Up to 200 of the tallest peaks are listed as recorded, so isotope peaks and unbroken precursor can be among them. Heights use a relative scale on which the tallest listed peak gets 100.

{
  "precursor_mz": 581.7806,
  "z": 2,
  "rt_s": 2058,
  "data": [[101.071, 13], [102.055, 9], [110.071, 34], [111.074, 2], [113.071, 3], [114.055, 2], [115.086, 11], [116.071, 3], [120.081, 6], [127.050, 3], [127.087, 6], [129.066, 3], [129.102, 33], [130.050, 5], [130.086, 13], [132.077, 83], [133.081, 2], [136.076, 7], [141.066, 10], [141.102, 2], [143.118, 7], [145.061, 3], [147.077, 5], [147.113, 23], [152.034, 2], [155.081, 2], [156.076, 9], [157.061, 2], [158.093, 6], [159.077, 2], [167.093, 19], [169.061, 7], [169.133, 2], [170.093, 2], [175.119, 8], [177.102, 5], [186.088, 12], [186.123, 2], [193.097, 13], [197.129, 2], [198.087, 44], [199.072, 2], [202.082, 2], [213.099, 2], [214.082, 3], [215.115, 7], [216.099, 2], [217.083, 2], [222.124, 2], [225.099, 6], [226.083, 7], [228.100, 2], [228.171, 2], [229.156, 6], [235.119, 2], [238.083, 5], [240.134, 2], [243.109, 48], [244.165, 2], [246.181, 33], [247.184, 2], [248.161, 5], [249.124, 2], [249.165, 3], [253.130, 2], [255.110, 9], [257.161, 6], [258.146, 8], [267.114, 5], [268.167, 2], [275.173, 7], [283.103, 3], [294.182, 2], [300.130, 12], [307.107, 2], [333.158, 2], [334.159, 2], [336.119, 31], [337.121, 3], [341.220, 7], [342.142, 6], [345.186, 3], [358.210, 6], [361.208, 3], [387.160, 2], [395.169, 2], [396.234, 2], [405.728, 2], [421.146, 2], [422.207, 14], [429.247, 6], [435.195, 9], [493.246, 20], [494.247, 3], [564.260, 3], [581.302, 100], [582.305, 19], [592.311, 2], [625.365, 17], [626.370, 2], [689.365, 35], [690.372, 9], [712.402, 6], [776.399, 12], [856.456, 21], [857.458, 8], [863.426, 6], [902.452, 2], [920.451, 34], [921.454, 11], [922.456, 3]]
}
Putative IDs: {"[Carbamidomethyl]-GQGSSPVAM[Oxidation]QK": 0.55}
Peaks accounted for:
101.071,imm(Q)
129.102,y1-H2O
130.086,y1-NH3
147.113,y1
215.115,a2
225.099,b2-H2O
226.083,b2-NH3
243.109,b2
257.161,y2-H2O
258.146,y2-NH3
268.167,internal PVA
275.173,y2
283.103,b3-NH3
300.130,b3
345.186,y6^2
358.210,y3-CH4SO
387.160,b4
422.207,y3
429.247,y4-CH4SO
493.246,y4
494.247,y4 13C
592.311,y5
625.365,y6-CH4SO
626.370,y6-CH4SO 13C
689.365,y6
690.372,y6 13C
712.402,y7-CH4SO
776.399,y7
856.456,y9-CH4SO
857.458,y9-CH4SO 13C
863.426,y8
920.451,y9
921.454,y9 13C
922.456,y9 13C2

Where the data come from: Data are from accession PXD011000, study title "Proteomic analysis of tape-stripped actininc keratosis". The sample was taken from Homo sapiens. The study evaluates tape stripping of the stratum corneum as a non-invasive way to profile the skin proteome in actinic keratosis. Tape strips from lesional and normal skin of five patients were analysed by label-free LC-MS/MS, each in two technical replicate injections. Experimental condition: material: skin stratum corneum (tape strip); clinical group: actinic keratosis lesion. Proteins were proteolysed with trypsin. The fragmentation method was HCD, and the measurements were made on Q Exactive.